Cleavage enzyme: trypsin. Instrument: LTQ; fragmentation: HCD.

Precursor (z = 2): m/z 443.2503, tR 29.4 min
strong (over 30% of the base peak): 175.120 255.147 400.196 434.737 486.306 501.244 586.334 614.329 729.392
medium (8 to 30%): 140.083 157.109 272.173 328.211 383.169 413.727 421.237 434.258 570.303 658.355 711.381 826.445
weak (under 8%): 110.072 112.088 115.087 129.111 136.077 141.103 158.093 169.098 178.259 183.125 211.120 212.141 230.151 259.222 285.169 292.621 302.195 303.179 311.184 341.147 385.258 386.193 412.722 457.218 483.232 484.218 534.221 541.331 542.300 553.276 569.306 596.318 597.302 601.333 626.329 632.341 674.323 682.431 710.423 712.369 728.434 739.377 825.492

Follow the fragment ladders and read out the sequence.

The precursor, m/z 443.2503 with charge state 2+, has neutral mass 884.486 Da.

Here is the y series, read from the C-terminus and starting from water plus a proton (19.018):
y1 175.120: +156.102 = R
y2 272.173: +97.053 = P
y3 385.258: +113.085 = L/I
y4 486.306: +101.048 = T
y5 601.333: +115.027 = D
y6 658.355: +57.022 = G
y7 729.392: +71.037 = A
MH+ exceeds the last y ion by 156.10, corresponding to R

Beginning at a proton (1.007), read the b ions from the N-terminus:
b(n) 285.169: +284.162 = a gap (could be Q + R, in either order)
b(n) 400.196: +115.027 = D
b(n) 501.244: +101.048 = T
b(n) 614.329: +113.085 = L/I
b(n) 711.381: +97.052 = P
Final b -> MH+ less water: 156.10 = R

Peptide match RAGDTIPR; calc. mass 884.483 Da. The masses do not tell L from I, so that choice is not read from the ladders.

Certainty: very strong
Peak labels:
m/z 112.088: Imm-R-NH3
m/z 157.109: y1-H2O
m/z 158.093: y1-NH3
m/z 175.120: y1
m/z 211.120: b2-NH3
m/z 255.147: y2-NH3
m/z 272.173: y2
m/z 285.169: b3
m/z 383.169: b4-NH3
m/z 385.258: y3
m/z 400.196: b4
m/z 434.737: precursor-NH3^2
m/z 483.232: b5-H2O
m/z 484.218: b5-NH3
m/z 486.306: y4
m/z 501.244: b5
m/z 586.334: a6
m/z 596.318: b6-H2O
m/z 597.302: b6-NH3
m/z 601.333: y5
m/z 614.329: b6
m/z 658.355: y6
m/z 711.381: b7
m/z 712.369: y7-NH3
m/z 729.392: y7